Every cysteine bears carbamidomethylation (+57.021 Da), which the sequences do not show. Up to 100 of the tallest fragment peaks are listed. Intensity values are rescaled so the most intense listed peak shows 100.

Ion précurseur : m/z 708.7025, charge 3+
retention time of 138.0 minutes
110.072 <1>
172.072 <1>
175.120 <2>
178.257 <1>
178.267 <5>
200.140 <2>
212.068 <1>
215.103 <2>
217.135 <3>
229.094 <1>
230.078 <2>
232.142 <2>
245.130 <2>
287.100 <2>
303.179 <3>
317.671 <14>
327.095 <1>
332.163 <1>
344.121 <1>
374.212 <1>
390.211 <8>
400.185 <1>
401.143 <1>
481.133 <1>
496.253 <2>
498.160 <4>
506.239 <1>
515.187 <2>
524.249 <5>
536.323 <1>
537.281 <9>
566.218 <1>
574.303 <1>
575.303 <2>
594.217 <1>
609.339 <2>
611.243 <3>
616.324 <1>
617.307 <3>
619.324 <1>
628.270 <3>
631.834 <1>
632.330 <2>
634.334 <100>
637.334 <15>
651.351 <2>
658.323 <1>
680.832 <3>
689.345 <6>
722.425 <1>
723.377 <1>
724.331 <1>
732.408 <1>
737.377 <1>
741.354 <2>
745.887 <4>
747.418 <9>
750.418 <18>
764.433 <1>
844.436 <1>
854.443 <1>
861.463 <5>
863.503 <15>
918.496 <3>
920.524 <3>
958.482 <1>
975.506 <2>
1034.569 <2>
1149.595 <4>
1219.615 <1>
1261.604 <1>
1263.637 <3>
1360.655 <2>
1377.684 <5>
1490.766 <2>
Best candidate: VDATHIIIGNDNNLPFSAGR
Estimated probability: 99%
Could also be: none found
Chemical formula: C92H146N28O30 | Theoretical neutral mass: 2123.0760 Da | Explained intensity: 87% | Bonds covered: 16 of 19 | Protein's organism: Rhizobium etli | Precursor neutral mass: 2123.086 Da | Residues the ladder does not order: V1-D2, A3-H5
Labelled peaks: 110.072 immonium H, 172.072 int GN, 175.120 y1+, 215.103 b2+, 217.135 int PF-CO, 229.094 int NN, 230.078 int ND, 232.142 y2+, 245.130 int PF, 287.100 int GND, 303.179 y3+, 317.671 y6++, 332.163 int PFS, 344.121 int NDN, 374.212 y7++, 390.211 y4+, 400.185 int IGND, 401.143 int GNDN, 496.253 a5+, 506.239 b5-H2O+, 524.249 b5+, 537.281 y5+, 575.303 b11++, 609.339 a6+, 616.324 y6-H2O+, 617.307 y6-NH3+, 619.324 b6-H2O+, 632.330 b12++, 634.334 y6+, 637.334 b6+, 680.832 b13-NH3++, 689.345 b13++, 722.425 a7+, 732.408 b7-H2O+, 737.377 b14-NH3++, 745.887 b14++, 747.418 y7+, 750.418 b7+, 844.436 y8-NH3+, 861.463 y8+, 863.503 b8+, 920.524 b9+, 958.482 y9-NH3+, 975.506 y9+, 1034.569 b10+, 1149.595 b11+, 1261.604 y12+, 1263.637 b12+, 1360.655 b13-NH3+, 1377.684 b13+, 1490.766 b14+

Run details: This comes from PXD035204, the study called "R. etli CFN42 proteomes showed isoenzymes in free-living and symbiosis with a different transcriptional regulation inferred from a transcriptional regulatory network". Source organism: Rhizobium etli CFN 42. Sample details: strain: CFN42; material: bacteroids from root nodules; setting: symbiosis with Phaseolus vulgaris; time: 18 days post-inoculation. The peptides result from digestion with trypsin. The mass spectrometer used was LTQ, with HCD as the fragmentation method.